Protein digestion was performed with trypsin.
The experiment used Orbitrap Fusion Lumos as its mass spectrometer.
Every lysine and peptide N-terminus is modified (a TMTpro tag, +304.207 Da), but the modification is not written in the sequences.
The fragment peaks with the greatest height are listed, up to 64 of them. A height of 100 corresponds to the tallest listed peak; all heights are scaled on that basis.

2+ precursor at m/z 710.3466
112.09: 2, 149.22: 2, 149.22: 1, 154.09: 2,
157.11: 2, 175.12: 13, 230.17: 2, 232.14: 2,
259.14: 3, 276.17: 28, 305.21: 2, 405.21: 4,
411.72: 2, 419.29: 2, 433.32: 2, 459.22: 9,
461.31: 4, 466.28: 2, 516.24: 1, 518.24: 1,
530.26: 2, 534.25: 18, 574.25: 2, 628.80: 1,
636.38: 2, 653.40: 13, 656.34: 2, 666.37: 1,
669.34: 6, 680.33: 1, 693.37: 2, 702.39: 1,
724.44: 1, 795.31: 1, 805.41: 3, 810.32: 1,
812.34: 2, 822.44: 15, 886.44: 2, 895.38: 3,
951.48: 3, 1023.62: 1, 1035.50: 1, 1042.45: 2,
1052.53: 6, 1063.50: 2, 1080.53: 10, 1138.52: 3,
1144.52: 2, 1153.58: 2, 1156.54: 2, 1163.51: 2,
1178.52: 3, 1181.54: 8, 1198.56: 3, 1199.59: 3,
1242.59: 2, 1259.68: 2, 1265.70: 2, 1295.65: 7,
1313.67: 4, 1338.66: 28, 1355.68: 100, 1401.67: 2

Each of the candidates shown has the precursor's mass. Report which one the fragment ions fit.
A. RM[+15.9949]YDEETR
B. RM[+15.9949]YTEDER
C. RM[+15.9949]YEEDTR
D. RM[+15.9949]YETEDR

A
Tally of matched b and y ions: 8 for A, 3 for B, 5 for C and 3 for D.

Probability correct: 0.99
Assigned peaks: 112.09 [immonium R-NH3]; 157.11 [y(1)-H2O+]; 175.12 [y(1)+]; 259.14 [y(2)-NH3+]; 276.17 [y(2)+]; 305.21 [tag ion]; 405.21 [y(3)+]; 433.32 [a(1)+]; 461.31 [b(1)+]; 516.24 [y(4)-H2O+]; 534.25 [y(4)+]; 795.31 [y(6)-NH3+]; 812.34 [y(6)+]; 822.44 [b(4)-CH4SO+]; 886.44 [b(4)+]; 895.38 [y(7)-CH4SO+]; 951.48 [b(5)-CH4SO+]; 1080.53 [b(6)-CH4SO+]; 1144.52 [b(6)+]